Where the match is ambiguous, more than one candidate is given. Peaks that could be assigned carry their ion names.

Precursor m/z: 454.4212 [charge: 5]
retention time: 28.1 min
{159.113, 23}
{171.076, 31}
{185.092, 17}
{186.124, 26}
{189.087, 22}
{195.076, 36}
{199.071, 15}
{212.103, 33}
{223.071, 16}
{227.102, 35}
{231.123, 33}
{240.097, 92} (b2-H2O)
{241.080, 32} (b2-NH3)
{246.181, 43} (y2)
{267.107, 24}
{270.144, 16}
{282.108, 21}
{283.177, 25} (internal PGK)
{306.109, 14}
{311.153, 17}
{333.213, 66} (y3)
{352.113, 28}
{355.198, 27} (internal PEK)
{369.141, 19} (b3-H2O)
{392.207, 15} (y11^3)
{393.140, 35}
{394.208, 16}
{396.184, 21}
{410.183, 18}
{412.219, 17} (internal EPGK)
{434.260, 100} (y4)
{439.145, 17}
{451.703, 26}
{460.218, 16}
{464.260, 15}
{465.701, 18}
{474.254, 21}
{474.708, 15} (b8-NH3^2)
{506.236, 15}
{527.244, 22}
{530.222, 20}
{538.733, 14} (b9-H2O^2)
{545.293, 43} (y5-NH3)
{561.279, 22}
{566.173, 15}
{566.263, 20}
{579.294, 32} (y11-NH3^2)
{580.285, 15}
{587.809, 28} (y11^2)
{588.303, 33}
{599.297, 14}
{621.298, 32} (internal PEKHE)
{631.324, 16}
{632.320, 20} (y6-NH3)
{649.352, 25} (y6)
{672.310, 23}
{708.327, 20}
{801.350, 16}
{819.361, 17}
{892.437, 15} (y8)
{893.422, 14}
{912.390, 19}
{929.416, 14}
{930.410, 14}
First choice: EQESPEKHEPGKENSQTSVK, fairly confident
Modifications: none
Elemental formula: C93H150N28O38
Mass error: +1.3 ppm
Matched intensity: 41%
Backbone bonds with an ion: 6 of 19
Order not shown by the fragments: E1-E9, P10-K12, E13-N14, S15-Q16, V19-K20

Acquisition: The specimen is from Ovis aries. Label-free shotgun proteomics of sperm from tropically adapted hair rams classified as high or low semen freezability based on the loss of post-thaw motility. Each ram contributed two pooled sperm samples, from odd- and even-numbered collection days, each run in technical duplicate. The aim was to find proteins linked to sperm cryotolerance. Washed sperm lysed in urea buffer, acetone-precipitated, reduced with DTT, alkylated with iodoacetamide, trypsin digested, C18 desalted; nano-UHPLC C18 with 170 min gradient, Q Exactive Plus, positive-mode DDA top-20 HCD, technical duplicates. The sample: strain: hair sheep. Digestion: trypsin. Tandem mass spectra were obtained on Q Exactive Plus.